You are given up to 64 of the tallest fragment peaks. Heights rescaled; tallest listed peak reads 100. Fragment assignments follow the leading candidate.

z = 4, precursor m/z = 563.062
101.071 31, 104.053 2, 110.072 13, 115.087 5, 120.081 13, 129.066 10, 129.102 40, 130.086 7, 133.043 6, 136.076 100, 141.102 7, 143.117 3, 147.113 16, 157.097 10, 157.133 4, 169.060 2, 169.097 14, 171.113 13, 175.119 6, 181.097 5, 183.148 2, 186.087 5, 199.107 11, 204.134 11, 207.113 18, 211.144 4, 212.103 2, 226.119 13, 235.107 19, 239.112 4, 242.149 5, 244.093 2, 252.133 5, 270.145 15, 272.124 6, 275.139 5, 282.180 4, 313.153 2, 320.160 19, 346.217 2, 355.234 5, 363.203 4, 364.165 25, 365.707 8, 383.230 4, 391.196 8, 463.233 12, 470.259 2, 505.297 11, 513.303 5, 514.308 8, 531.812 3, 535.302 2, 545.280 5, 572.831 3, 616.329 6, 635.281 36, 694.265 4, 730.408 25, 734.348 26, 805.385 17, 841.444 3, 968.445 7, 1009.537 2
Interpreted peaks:
| m/z | ion |
|---|---|
| 101.071 | imm(Q) |
| 129.102 | y1-H2O |
| 130.086 | y1-NH3 |
| 147.113 | y1 |
| 171.113 | a2 |
| 181.097 | b2-H2O |
| 199.107 | b2 |
| 242.149 | a3 |
| 252.133 | b3-H2O |
| 270.145 | b3 |
| 355.234 | a4 |
| 365.707 | y7 2+ |
| 383.230 | b4 |
| 470.259 | b5 |
| 505.297 | y5 |
| 572.831 | b11-H2O 2+ |
| 616.329 | y6-NH3 |
| 730.408 | y7 |
| 841.444 | y8-NH3 |
Interpretation: TPALSPQRPLTTQQPQSGTLK
How sure: strong
Monoisotopic mass: 2248.2175 Da
Intensity explained: 31%
Source protein: Synapsin-2 (Syn2, Q64332)
Position in protein: 422-442
Precursor neutral mass: 2248.219 Da
Order taken from the database: T1-P2, P6-Q14, P15-Q16, S17-L20

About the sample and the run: Taxonomy: Mus musculus. Recorded for this sample: strain: C57BL/6J; material: hippocampus; time: 7 days after status epilepticus induction. Digestion was done with trypsin. Tandem mass spectra were obtained on Q Exactive.